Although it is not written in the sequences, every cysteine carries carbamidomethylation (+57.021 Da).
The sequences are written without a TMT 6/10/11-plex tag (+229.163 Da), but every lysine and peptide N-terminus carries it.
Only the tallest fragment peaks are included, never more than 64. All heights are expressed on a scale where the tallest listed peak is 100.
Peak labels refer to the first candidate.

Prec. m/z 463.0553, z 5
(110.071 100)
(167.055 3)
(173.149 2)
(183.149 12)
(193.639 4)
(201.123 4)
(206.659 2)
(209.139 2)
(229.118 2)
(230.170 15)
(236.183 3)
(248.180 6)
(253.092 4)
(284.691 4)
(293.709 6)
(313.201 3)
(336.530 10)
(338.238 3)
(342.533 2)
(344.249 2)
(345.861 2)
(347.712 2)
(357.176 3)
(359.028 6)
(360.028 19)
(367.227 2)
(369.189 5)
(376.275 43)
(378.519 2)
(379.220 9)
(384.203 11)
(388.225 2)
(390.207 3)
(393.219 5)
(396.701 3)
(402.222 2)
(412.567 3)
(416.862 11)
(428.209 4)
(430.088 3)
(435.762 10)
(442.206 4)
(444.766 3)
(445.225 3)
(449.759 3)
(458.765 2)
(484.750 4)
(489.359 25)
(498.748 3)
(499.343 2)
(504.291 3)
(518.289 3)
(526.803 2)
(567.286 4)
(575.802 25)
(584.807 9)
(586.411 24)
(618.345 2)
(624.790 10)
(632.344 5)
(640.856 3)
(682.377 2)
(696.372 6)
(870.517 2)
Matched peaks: 110.071: Imm-H, 376.275: y1, 575.802: b8-H3PO4^2, 489.359: y2, 586.411: y3, 230.170: cleaved tag, 416.862: b8^3, 624.790: b8^2, 696.372: b10-H3PO4^2, 293.709: y3^2, 393.219: b5-H3PO4^2, 632.344: b9-H3PO4^2, 201.123: DI-CO internal, 193.639: b1^2, 284.691: b3-H3PO4^2, 442.206: b5^2, 253.092: HD internal, 357.176: DIQ internal, 313.201: b4-H3PO4^2, 518.289: b7-H3PO4^2, 498.748: b6^2, 449.759: b6-H3PO4^2, 378.519: b7^3, 229.118: DI internal
Best candidate: RIS[Phospho]GCLHDIQVHPIK
Confidence: 99%
Modifications: phosphorylation on S3 | Molecular formula: C93[13C]8H170N27[15N]2O28PS | Calculated mass: 2310.2438 Da | Error: -1.6 ppm | Bonds covered: 8 of 14 | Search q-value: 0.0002 | Protein's organism: Homo sapiens | Stretches of unproven order: I2-C5, I9-H12

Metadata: Taxon: Homo sapiens. Cell lysates digested, labelled with tandem mass tags, phosphopeptides enriched by immobilized metal affinity chromatography (stepwise elution fractions); LC-MS/MS on a Q Exactive with MS2-based TMT quantitation. Peptides were generated by digestion with trypsin. Spectra were acquired on Q Exactive.